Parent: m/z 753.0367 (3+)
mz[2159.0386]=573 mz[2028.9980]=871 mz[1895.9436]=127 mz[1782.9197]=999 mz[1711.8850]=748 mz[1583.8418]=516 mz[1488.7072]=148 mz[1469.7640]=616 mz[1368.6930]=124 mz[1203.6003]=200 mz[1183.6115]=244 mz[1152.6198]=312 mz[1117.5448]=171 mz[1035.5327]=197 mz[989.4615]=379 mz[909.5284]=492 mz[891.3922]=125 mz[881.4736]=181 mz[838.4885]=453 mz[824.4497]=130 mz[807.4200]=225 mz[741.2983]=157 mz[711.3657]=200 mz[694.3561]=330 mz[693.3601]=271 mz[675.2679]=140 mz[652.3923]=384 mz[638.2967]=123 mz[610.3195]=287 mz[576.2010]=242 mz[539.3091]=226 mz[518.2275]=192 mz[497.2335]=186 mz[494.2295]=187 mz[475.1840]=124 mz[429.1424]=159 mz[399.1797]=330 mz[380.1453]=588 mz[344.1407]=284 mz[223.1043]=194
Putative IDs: {"VEDMAELTCLNEASVLHNLR": 0.99}
Chemical formula: C94H157N27O33S2
Monoisotopic mass: 2256.0879 Da
Precursor error: +0.2 ppm
From protein: Myosin-11 (MYH11, P35749)
Location: 87-106
Precursor neutral mass: 2256.088 Da
What each peak is:
344.1407 → b3
475.1840 → b4
539.3091 → y4
652.3923 → y5
675.2679 → b6
838.4885 → y7
909.5284 → y8
1152.6198 → y10
1368.6930 → y12
1469.7640 → y13
1711.8850 → y15
1782.9197 → y16
1895.9436 → y17-18
2028.9980 → y18

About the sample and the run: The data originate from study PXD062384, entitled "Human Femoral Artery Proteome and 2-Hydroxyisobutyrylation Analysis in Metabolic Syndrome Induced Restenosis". The analysed material came from Homo sapiens. Proteolysis: trypsin. The instrument used was timsTOF Pro. Where isotope peaks gave a fragment's charge, it was converted to its singly charged m/z.